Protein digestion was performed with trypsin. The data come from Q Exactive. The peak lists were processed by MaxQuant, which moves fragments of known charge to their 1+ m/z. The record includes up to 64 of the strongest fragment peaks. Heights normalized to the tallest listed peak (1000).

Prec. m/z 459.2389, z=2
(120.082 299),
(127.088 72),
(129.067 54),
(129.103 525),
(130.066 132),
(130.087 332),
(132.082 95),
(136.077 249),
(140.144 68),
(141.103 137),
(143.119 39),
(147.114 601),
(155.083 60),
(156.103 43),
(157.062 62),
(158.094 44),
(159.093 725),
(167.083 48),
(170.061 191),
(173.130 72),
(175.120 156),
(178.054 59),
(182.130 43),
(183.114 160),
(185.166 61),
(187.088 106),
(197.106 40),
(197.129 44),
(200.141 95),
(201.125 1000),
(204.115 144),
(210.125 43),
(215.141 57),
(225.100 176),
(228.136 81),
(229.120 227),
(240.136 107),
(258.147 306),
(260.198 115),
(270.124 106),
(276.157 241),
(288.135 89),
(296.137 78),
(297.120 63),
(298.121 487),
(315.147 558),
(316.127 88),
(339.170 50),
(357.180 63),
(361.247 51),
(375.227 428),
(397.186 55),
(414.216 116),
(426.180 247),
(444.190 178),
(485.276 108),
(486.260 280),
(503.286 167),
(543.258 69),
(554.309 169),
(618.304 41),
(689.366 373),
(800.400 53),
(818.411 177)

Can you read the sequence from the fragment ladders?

A neutral mass of 916.463 Da follows from the precursor at m/z 459.2389 with charge 2+.

y ladder, starting at 19.018 for water plus a proton, read from the C-terminus:
y1 147.114: +128.096 = K
y2 276.157: +129.043 = E
y3 375.227: +99.070 = V
y4 503.286: +128.059 = Q
y5 689.366: +186.080 = W
y6 818.411: +129.045 = E
Gap between the last y ion and the whole peptide (MH+): 99.06 = V

Reading from the N-terminal end, the b series starts at a proton (1.007):
b2 229.120: +228.113 = possibly D + L/I, or E + V, or M + P
b4 543.258: +314.138 = possibly Q + W
Final b -> MH+ less water: 356.20 = an open gap

The peptide in the match is VEWQVEK, at 916.465 Da by calculation.

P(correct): 99%
Ions assigned:
129.103 y1-18
130.087 y1-17
147.114 y1
159.093 imm. W
200.141 internal QV-28
201.125 a2
228.136 internal QV
229.120 b2
258.147 y2-18
276.157 y2
315.147 internal WQ
339.170 internal QVE-18
357.180 internal QVE
375.227 y3
397.186 b3-18
414.216 internal WQV
426.180 internal EWQ-18
444.190 internal EWQ
485.276 y4-18
486.260 y4-17
503.286 y4
543.258 b4
689.366 y5
800.400 y6-18
818.411 y6